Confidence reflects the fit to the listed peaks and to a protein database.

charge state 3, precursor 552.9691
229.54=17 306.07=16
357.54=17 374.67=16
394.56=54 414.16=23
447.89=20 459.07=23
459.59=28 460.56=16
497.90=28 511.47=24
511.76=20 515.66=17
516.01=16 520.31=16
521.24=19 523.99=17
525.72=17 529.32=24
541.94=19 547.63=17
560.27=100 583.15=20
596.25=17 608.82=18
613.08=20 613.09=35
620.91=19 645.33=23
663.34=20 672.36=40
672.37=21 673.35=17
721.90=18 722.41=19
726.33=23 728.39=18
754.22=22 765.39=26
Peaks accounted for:
  560.27 y5
  672.37 y13(2+)
  722.41 y14(2+) iso1
  721.90 y14(2+)
  673.35 y6
Sequence: VDVKNGKGSVLPNSDK (high)
Modified residues: none; Precursor error: +0.7 ppm; Cleavages seen: 4 of 15; Protein: Sterol carrier protein 2 (Scp2, P32020); Protein positions: 476-491; Taxon: Mus musculus; Measured neutral mass: 1655.885 Da; Order not fixed by the main ion series: V1-D2, K4-V10, P12-K16

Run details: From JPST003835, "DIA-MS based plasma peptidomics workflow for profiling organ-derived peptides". Species: Mus musculus. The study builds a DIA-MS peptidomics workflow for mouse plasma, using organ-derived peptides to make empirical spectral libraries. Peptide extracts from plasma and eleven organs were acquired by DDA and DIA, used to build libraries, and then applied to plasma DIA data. Experimental condition: material: liver; extract: endogenous peptide extract. Note that the peptides were measured with no protease digestion. Instrument | timsTOF HT.